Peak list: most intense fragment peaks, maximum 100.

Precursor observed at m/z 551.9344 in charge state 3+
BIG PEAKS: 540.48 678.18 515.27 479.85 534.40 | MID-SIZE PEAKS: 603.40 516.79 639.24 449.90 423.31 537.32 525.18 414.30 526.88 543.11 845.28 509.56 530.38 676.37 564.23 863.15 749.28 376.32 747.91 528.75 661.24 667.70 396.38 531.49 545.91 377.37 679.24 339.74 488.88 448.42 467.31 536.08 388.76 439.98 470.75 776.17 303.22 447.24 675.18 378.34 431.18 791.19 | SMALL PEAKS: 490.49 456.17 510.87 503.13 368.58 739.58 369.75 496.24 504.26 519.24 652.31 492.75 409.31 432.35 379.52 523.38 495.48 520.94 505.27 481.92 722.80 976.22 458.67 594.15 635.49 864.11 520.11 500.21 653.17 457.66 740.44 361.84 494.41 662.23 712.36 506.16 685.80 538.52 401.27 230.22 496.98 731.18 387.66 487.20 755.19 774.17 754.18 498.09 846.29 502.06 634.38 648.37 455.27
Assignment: (+229.16)-LC(+57.02)GDTSLNNM(+15.99)QR (secure, 99%)
Chemical formula: C62[13C]4H113N20[15N]O24S2; Theoretical neutral mass: 1652.7813 Da; Error: +0.0 ppm; Explained intensity: 23%; Cleavages seen: 8 of 11; Protein: Importin-5 (IPO5, O00410); Order not fixed by the main ion series: L1-C2, G3-D4, Q11-R12
Identified fragments: y6²⁺ (396.38) | b6-H2O²⁺ (423.31) | y3 (449.90) | b7-H2O²⁺ (479.85) | b2 (503.13) | y4 (564.23) | b4 (675.18) | b10²⁺ (676.37) | y5 (678.18) | y5 13C (679.24) | b5 (776.17) | y6 (791.19) | b6-H2O (845.28) | b6-H2O 13C (846.29) | b6 (863.15) | b6 13C (864.11)

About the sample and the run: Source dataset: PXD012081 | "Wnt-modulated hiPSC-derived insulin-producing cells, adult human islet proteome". Organism(s): Homo sapiens. Conditions of this sample: run type: fraction series; material: hiPSC-derived pancreatic endocrine cells and adult pancreatic islets (mixed in TMT pool); extract: basic pH reversed-phase peptide fraction. The proteins were cleaved with trypsin. Spectra were recorded on Orbitrap Fusion using CID fragmentation. Low-resolution MS/MS; allow 0.5 m/z on fragment masses.